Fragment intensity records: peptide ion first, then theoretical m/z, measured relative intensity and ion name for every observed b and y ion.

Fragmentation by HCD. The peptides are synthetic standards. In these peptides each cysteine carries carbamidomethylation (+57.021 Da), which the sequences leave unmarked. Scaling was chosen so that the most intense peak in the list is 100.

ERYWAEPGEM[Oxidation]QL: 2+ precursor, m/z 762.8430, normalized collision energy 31
132.102; 2% y1
260.160; 5% y2
286.151; 6% b2
407.196; 8% y3
449.214; 2% b3
495.227; 4% b8^2+
559.749; 2% b9^2+
633.266; 2% b10^2+
635.294; 10% b4
690.313; 44% y6
706.331; 20% b5
819.355; 2% y7
835.373; 100% b6
932.426; 4% b7
989.448; 8% b8
1118.490; 29% b9
1265.526; 8% b10

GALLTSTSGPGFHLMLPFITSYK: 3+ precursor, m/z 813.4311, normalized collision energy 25
242.150; 57% b3
310.176; 3% y2
355.234; 16% b4
456.282; 14% b5
543.314; 4% b6
611.340; 4% y5
675.368; 3% y11^2+
731.393; 2% b8
748.902; 3% y12^2+
777.413; 3% y13^2+
792.416; 6% b16^2+
825.939; 12% y14^2+
854.450; 24% y15^2+
855.461; 25% y7
897.966; 25% y16^2+
948.490; 29% y17^2+
968.545; 7% y8
992.006; 56% y18^2+
1042.530; 100% y19^2+
1099.072; 27% y20^2+
1099.586; 41% y9
1155.614; 3% y21^2+

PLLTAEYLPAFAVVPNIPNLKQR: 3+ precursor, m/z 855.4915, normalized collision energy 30
175.119; 10% y1
211.144; 27% b2
324.228; 8% b3
540.320; 22% y9^2+
589.854; 9% y10^2+
625.356; 9% b6
755.452; 35% y6
788.419; 14% b7
832.486; 16% y15^2+
901.503; 26% b8
1069.593; 18% b10
1070.599; 11% y19^2+
1079.632; 100% y9
1178.700; 13% y10
1663.964; 5% y15

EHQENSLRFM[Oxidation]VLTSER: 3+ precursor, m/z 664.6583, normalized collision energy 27
175.119; 12% y1
267.109; 30% b2
395.167; 9% b3
492.241; 4% y4
577.803; 6% y9^2+
605.325; 3% y5
677.861; 5% y11^2+
704.394; 3% y6
734.882; 20% y12^2+
863.433; 100% y14^2+
931.963; 2% y15^2+
998.498; 3% y8

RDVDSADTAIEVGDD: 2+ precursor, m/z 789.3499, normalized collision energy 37
134.045; 23% y1
249.072; 40% y2
306.093; 18% y3
405.162; 10% y4
430.691; 13% b8^2+
486.231; 41% b4
573.263; 7% b5
644.300; 17% b6
759.327; 62% b7
860.374; 23% b8
931.412; 100% b9
1044.496; 27% b10
1173.538; 60% b11